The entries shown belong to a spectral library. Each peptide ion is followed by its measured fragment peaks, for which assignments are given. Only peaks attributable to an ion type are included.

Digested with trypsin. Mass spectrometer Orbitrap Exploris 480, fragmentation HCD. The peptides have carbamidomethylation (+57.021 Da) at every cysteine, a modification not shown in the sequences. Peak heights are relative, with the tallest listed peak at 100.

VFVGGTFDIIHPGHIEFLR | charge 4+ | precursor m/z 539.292
120.0806 : 100 imm(F)
129.1018 : 4 int VG-CO
157.0972 : 9 int VG
175.1189 : 6 y1
214.1192 : 3 int VGG
216.0974 : 6 int GGT
219.1490 : 77 a2
235.1197 : 4 int HP
247.1440 : 33 b2
251.1499 : 7 int IH
376.1888 : 4 int FDI
435.2695 : 5 y3
479.2622 : 4 int DIIH
484.7684 : 20 y8²⁺
544.2939 : 10 y9-H2O²⁺
553.2990 : 14 y9²⁺
564.3132 : 7 y4
609.8395 : 5 y10²⁺
666.3817 : 9 y11²⁺
677.3972 : 6 y5
723.8956 : 17 y12²⁺
797.4279 : 10 y13²⁺
797.9321 : 11 y13²⁺ iso1
814.4551 : 5 y6
871.4758 : 8 y7
876.4711 : 4 y15²⁺
896.4687 : 4 y16-NH3²⁺
904.9768 : 15 y16²⁺
968.5306 : 70 y8
1105.5881 : 17 y9
1218.6809 : 6 y10
Estimated probability: 0.99

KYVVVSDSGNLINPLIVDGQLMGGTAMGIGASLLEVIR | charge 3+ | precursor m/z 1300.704
136.0761 : 21 imm(Y)
175.1190 : 44 y1
183.1501 : 24 int PL-CO
211.1445 : 29 int PL
288.2039 : 18 y2
325.1879 : 22 int INP
387.2730 : 27 y3
516.3128 : 24 y4
589.3740 : 24 b5
900.5417 : 20 y8
957.5710 : 100 y9
1049.5410 : 27 b10
1070.6473 : 21 y10
1127.6776 : 86 y11
1162.6011 : 42 b11
1258.7146 : 58 y12
1275.6982 : 48 b12
1329.7582 : 26 y13
1389.7463 : 55 b13
1430.8047 : 22 y14
1487.8210 : 37 y15
1544.8337 : 99 y16
1546.8048 : 42 y31-NH3²⁺
1599.8905 : 18 b15
1658.8712 : 24 y17-NH3
1675.8932 : 60 y17
1788.9790 : 23 y18
Estimated probability: 0.99